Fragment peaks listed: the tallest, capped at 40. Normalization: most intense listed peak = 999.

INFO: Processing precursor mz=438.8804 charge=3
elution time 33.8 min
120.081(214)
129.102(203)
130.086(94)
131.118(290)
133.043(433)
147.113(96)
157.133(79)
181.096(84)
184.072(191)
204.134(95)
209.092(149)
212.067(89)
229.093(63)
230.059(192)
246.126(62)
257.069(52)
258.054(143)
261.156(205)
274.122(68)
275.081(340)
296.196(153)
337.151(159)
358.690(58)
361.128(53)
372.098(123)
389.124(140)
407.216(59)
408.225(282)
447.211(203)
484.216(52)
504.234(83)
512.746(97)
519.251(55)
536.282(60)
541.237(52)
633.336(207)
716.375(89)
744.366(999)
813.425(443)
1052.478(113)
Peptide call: LC(+57.02)NNPT(-18.01)PQFGGK
P(correct): 90%
Modifications: carbamidomethylation on C2 and dehydration on T6
Chemical formula: C57H87N17O17S
Theoretical neutral mass: 1313.6187 Da
Error: +0.5 ppm
Share of listed intensity explained: 45%
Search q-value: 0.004
Neutral mass: 1313.619 Da
Peaks accounted for: {"imm. F": 120.081, "y1-H2O+": 129.102, "y1-NH3+": 130.086, "imm. C(cam)": 133.043, "y1+": 147.113, "y2+": 204.134, "a2+": 246.126, "y3+": 261.156, "b2+": 274.122, "y7++": 358.690, "internal C(+57.02)NN": 389.124, "y8++": 407.216, "y4+": 408.225, "y10-NH3++": 512.746, "y5-NH3+": 519.251, "y5+": 536.282, "y6+": 633.336, "y7+": 716.375, "y8+": 813.425}

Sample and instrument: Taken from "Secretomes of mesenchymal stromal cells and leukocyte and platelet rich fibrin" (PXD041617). The sample was sourced from Homo sapiens. Conditions of this sample: material: L-PRF conditioned medium; extract: conditioned medium, 3 kDa ultrafiltration. Digestion was done with trypsin. Measured on LTQ Orbitrap Elite (HCD).